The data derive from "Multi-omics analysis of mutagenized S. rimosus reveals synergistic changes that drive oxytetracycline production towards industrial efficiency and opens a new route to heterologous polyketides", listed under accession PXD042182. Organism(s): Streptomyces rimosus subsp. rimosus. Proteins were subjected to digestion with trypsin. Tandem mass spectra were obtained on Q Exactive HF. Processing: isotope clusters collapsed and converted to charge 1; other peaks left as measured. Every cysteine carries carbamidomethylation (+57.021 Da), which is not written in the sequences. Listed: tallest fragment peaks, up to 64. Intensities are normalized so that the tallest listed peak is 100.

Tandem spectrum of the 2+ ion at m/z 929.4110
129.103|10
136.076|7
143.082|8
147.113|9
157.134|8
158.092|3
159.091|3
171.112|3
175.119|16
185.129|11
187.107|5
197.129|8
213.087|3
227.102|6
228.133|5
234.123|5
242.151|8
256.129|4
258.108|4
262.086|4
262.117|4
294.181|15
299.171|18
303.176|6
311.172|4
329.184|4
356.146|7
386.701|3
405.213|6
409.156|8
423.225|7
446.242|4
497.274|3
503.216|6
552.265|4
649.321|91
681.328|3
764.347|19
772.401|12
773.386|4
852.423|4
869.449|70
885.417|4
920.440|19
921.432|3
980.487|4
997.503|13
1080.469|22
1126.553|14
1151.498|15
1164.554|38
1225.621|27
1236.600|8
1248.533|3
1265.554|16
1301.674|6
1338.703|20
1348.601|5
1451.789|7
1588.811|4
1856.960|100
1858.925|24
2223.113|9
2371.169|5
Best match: ALNFM[Oxidation]NACGVDPEEFK
Confidence: 99%
PTMs: oxidation on M5
Theoretical neutral mass: 1856.8073 Da
Intensity explained: 37%
Cleavages seen: 13 of 15
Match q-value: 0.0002
Taxon: Streptomyces rimosus
Neutral mass: 1856.807 Da
Residues the ladder does not order: A1-L2, G9-V10
Annotation:
m/z 129.103: y1-H2O
m/z 147.113: y1
m/z 157.134: a2
m/z 185.129: b2
m/z 294.181: y2
m/z 299.171: b3
m/z 356.146: PEE internal
m/z 405.213: y3-H2O
m/z 409.156: NFM[Oxidation] internal
m/z 423.225: y3
m/z 446.242: b4
m/z 503.216: PEEF internal
m/z 552.265: y4
m/z 649.321: y5
m/z 764.347: y6
m/z 920.440: y8
m/z 1080.469: y9
m/z 1151.498: y10
m/z 1248.533: y11-NH3
m/z 1265.554: y11